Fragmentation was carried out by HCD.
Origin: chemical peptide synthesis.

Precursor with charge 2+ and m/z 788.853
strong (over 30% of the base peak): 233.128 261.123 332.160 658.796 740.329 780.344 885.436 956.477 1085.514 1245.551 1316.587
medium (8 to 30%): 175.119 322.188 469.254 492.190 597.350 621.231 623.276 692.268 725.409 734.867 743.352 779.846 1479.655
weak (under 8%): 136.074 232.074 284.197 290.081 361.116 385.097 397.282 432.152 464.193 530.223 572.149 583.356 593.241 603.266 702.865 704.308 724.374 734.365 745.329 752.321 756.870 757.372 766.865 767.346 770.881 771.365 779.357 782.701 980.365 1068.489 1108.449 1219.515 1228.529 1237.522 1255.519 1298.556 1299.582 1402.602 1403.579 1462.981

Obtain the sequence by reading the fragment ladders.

Precursor m/z 788.853, charge 2+, neutral mass 1575.691 Da.

y series (read from the C-terminus; start 19.018, water plus a proton):
y1 175.119: +156.101 = R
y2 322.188: +147.069 = F
y3 469.254: +147.066 = F
y4 597.350: +128.096 = K
y5 725.409: +128.059 = Q
y6 885.436: +160.027 = C(+57.02)
y7 956.477: +71.041 = A
y8 1085.514: +129.037 = E
y9 1245.551: +160.037 = C(+57.02)
y10 1316.587: +71.036 = A
y11 1479.655: +163.068 = Y
Mass difference, last y ion to MH+: 97.04 = P

We read the b series from the N-terminus, starting from a proton (1.007):
b2 261.123: +260.116 = a gap that may be L/I + M(+15.99), or P + Y (this step gives no order)
b3 332.160: +71.037 = A
b4 492.190: +160.030 = C(+57.02)
b5 621.231: +129.041 = E
b6 692.268: +71.037 = A
b8 980.365: +288.097 = a gap that may be C(+57.02) + Q (this step gives no order)
b9 1108.449: +128.084 = K
b10 1255.519: +147.070 = F
b11 1402.602: +147.083 = F
Subtract the last b ion from the whole peptide (MH+, less water): 156.09 = R

PYAC[Carbamidomethyl]EAC[Carbamidomethyl]QKFFR is the matched peptide, and its calculated mass is 1575.696 Da.

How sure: 0.99
Ions assigned: 175.12: y1; 322.19: y2; 469.25: y3; 597.35: y4; 725.41: y5; 885.44: y6; 956.48: y7; 1085.51: y8; 1245.55: y9; 623.28: y9^2; 1316.59: y10; 658.80: y10^2; 1479.66: y11; 740.33: y11^2; 261.12: b2; 332.16: b3; 492.19: b4; 621.23: b5; 692.27: b6; 980.37: b8; 1108.45: b9; 1255.52: b10; 1402.60: b11; 1068.49: y8-NH3; 1228.53: y9-NH3; 1237.52: b10-H2O; 233.13: a2; 464.19: a4; 593.24: a5; 779.85: p-H2O^2; 780.34: p-NH3^2; 232.07: internal AC[Carbamidomethyl]; 290.08: internal C[Carbamidomethyl]E; 361.12: internal AC[Carbamidomethyl]E; 432.15: internal AC[Carbamidomethyl]EA; 136.07: immonium Y